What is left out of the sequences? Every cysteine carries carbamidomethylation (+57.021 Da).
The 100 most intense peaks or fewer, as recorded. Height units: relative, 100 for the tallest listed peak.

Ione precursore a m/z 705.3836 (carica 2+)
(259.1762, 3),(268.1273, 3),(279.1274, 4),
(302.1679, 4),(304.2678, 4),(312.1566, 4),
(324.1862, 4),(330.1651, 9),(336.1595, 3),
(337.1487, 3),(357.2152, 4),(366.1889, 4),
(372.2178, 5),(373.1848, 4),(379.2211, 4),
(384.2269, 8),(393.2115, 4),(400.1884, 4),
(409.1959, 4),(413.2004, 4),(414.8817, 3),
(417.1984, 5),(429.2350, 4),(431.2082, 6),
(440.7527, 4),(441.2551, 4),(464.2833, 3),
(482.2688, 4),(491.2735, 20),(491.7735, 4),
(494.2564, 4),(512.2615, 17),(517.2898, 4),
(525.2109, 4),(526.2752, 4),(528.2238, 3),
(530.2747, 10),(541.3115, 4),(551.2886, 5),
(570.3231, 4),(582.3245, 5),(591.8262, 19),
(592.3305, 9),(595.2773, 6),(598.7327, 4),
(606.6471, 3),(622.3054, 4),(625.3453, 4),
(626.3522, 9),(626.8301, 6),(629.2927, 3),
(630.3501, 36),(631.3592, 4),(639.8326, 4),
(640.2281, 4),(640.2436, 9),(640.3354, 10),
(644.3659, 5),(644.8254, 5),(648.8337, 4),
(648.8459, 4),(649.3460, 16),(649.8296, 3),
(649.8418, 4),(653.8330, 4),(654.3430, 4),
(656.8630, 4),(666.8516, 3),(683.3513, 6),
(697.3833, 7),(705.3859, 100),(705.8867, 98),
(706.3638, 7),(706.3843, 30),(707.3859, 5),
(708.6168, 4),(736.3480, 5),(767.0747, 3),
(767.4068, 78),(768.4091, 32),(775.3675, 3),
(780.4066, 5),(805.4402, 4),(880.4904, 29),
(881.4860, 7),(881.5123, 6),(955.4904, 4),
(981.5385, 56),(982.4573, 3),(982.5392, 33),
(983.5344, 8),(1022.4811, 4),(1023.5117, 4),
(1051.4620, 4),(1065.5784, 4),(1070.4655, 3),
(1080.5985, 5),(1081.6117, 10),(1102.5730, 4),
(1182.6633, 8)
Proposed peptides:
1) LDTVTIHNEVLR, secure, 99%
Modified residues: none; Calculated mass: 1408.7674 Da; Error: -10.5 ppm; Explained intensity: 65%; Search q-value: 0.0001; Order not shown by the fragments: D2-T3, N8-E9, V10-R12
Fragment ions: prec(2+) (705.39) | prec(2+) iso1 (705.89) | y6 (767.41) | y8 (981.54) | y5 (630.35) | y8 iso1 (982.54) | y6 iso1 (768.41) | prec(2+) iso2 (706.38) | y7 (880.49) | y8(2+) (491.27) | b9(2+) (512.26) | b5 (530.27) | y11-NH3(2+) (640.34) | b3 (330.17) | y8 iso2 (983.53) | y7 iso1 (881.49) | b7 (780.41) | y10-H2O(2+) (582.32) | y9 (1080.60) | internal DTVT (417.20) | y8(2+) iso1 (491.77) | y11(2+) (648.85) | y8-H2O(2+) (482.27) | y5 iso1 (631.36) | b9 (1023.51) | b4 (429.24) | b3-H2O (312.16) | a3 (302.17) | y11-H2O(2+) (639.83) | y7(2+) (440.75) | b6-H2O (625.35)

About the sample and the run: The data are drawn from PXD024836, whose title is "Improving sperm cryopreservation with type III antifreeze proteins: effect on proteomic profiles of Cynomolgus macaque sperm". The sample: organism: Macaca fascicularis; material: sperm. Proteolysis was carried out with trypsin. Instrument = timsTOF Pro.